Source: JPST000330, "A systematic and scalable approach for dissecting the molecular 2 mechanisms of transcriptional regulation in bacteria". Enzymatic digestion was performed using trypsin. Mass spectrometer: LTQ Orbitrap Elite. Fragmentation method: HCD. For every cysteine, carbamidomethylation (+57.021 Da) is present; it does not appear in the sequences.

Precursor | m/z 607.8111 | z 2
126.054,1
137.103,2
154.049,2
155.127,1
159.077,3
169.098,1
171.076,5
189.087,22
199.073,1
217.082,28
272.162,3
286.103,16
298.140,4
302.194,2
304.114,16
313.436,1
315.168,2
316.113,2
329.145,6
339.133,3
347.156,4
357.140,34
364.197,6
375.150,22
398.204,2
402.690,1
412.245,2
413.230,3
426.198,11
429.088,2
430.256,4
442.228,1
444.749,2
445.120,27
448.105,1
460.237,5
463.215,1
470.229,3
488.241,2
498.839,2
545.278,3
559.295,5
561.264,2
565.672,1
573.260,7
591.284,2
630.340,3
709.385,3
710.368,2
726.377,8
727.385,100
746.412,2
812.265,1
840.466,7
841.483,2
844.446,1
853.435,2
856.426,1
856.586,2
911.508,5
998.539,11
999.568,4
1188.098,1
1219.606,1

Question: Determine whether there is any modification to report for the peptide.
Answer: Yes. To report: a heavy SILAC label on K11.

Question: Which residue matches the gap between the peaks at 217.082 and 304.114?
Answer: The two peaks differ by 87.032; this matches serine (S), residue mass 87.032.

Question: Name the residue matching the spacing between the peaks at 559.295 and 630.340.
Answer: The interval measures 71.045 and matches alanine (A), residue mass 71.037.

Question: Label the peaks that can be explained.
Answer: 155.127 [y1+], 159.077 [int. SA], 169.098 [int. PA], 189.087 [a2+], 199.073 [b2-H2O+], 217.082 [b2+], 272.162 [int. SAI], 286.103 [b3-H2O+], 298.140 [int. PAE], 302.194 [y2+], 304.114 [b3+], 329.145 [int. AEQ], 347.156 [a4+], 357.140 [b4-H2O+], 364.197 [y6++], 375.150 [b4+], 412.245 [y3-H2O+], 413.230 [y3-NH3+], 426.198 [int. PAEQ], 430.256 [y3+], 460.237 [a5+], 470.229 [b5-H2O+], 488.241 [b5+], 559.295 [y4+], 630.340 [y5+], 710.368 [y6-NH3+], 727.385 [y6+], 840.466 [y7+], 911.508 [y8+], 998.539 [y9+]

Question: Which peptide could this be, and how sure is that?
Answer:
  SESAIPAEQFK[Label:13C(6)15N(2)] (very high, 99%)

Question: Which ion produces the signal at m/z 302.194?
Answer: Identity of m/z 302.194: y2+ - the last 2 residues (FK), charge 1+.

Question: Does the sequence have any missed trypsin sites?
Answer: The peptide contains none.

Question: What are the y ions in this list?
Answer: y1, y2, y3, y4, y5, y6, y7, y8 and y9.